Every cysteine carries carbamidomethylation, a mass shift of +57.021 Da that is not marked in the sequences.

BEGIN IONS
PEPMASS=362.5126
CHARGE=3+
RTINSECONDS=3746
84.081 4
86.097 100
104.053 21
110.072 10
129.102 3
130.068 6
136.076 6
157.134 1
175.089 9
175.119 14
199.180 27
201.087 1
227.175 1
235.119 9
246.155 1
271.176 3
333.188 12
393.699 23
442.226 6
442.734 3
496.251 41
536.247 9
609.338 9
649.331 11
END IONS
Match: MAPHIETMR
Match probability: 99%
Runners-up: none
Modified residues: none
Monoisotopic mass: 1084.5158 Da
Backbone bonds with an ion: 5 of 8
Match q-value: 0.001
Protein's organism: Pseudomonas putida
Neutral mass: 1084.516 Da
Stretches of unproven order: M1-A2, E6-M8
Explained peaks: 86.097 [immonium L/I], 104.053 [immonium M], 110.072 [immonium H], 175.089 [a2], 175.119 [y1], 235.119 [internal PH], 393.699 [y6(2+)], 442.226 [y7(2+)], 536.247 [y4], 649.331 [y5]

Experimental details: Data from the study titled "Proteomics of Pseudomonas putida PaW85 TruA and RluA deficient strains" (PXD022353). The analysed material came from Pseudomonas putida KT2440. Experimental condition: strain: PaW85 (KT2440 isogenic); material: whole cells; genotype: wild type; medium: M9 glucose + casamino acids; time: mid-log phase. Digestion protease: trypsin. MS used: LTQ Orbitrap XL.